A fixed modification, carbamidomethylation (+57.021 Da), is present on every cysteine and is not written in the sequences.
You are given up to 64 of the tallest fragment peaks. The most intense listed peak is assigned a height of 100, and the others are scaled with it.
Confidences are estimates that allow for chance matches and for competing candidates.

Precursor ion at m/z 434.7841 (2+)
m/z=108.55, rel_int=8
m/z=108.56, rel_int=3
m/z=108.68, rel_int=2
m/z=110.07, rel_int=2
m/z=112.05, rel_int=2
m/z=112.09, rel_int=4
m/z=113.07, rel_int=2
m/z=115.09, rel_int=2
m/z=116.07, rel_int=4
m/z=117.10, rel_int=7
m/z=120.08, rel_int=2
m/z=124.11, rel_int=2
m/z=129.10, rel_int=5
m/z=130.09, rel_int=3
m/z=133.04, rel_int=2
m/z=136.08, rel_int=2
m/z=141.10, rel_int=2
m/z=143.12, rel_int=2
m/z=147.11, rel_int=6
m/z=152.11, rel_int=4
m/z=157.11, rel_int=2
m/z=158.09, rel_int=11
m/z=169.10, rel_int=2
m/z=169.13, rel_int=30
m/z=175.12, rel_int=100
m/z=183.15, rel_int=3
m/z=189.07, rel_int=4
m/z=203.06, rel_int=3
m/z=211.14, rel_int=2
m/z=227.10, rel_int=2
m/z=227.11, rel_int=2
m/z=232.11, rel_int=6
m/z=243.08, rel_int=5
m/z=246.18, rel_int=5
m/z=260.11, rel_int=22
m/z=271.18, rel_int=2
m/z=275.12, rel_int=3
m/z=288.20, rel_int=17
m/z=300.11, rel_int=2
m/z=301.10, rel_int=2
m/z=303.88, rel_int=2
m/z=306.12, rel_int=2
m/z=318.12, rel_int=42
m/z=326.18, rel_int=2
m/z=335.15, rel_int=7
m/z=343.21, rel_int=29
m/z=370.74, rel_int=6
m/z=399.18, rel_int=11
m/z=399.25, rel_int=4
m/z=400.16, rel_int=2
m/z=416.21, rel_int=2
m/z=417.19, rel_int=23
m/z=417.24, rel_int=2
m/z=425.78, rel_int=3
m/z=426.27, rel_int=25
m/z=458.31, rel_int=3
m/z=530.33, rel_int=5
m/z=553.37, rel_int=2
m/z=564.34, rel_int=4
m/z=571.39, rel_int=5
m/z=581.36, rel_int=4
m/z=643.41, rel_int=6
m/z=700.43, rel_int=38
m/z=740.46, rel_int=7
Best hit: KLPIELR [95%]
Theoretical neutral mass: 867.5542 Da | Precursor error: -0.6 ppm | Protein: Pyridoxal phosphate phosphatase PHOSPHO2 (PHOSPHO2, Q8TCD6) | Position in protein: 30-36 | Taxon: Homo sapiens
Identified fragments:
mz,ion
175.12,y1
288.20,y2
417.24,y3
530.33,y4
740.46,y6
370.74,y6++
581.36,b5
157.11,y1-H2O
158.09,y1-NH3
271.18,y2-NH3
564.34,b5-NH3
553.37,a5
425.78,prec-H2O++
426.27,prec-NH3++
112.09,Imm-R-NH3

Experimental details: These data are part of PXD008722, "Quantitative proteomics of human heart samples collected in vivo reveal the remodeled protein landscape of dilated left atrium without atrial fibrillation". Sample origin: Homo sapiens. Sample details: material: right atrium biopsy; clinical group: mitral valve regurgitation; fraction: 9. Proteins were subjected to digestion with trypsin. The instrument in this experiment was Q Exactive; ions were fragmented by HCD.